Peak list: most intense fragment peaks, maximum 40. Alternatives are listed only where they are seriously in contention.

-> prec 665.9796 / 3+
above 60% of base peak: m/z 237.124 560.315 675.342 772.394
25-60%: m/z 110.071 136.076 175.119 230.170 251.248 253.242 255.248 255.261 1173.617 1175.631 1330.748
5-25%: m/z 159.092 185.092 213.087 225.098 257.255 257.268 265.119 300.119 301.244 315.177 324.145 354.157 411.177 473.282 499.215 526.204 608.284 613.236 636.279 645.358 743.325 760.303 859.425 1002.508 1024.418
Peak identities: y1 +R 175.119, y4 +AQV 473.282, y5 +S 560.315, y6 +D 675.342, y7 +P 772.394, y8 +S 859.425, b2 +TY 265.119, b4 +FS 499.215, b5 +H 636.279, b8 +WSD 1024.418, a2 237.124, a5 608.284, int. SP 185.092, int. PD 213.087, int. SH 225.098, int. SPD 300.119, int. HW 324.145, int. SHW 411.177, int. HWSD 526.204, imm H 110.071, imm Y 136.076, imm W 159.092
Top hit: TYFSHWSDLSPDSAQVR
How sure: near certain
Other contenders: none found
Modifications: none
Calculated monoisotopic mass: 1994.9123 Da
Mass error: +2.4 ppm
Matched intensity: 60%
Bonds covered: 10 of 16
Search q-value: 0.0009
Measured neutral mass: 1994.917 Da

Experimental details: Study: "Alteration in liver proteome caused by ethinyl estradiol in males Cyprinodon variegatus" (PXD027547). The material is from Cyprinodon variegatus. The peptides come from proteins digested with trypsin. Data were collected on LTQ Orbitrap Elite.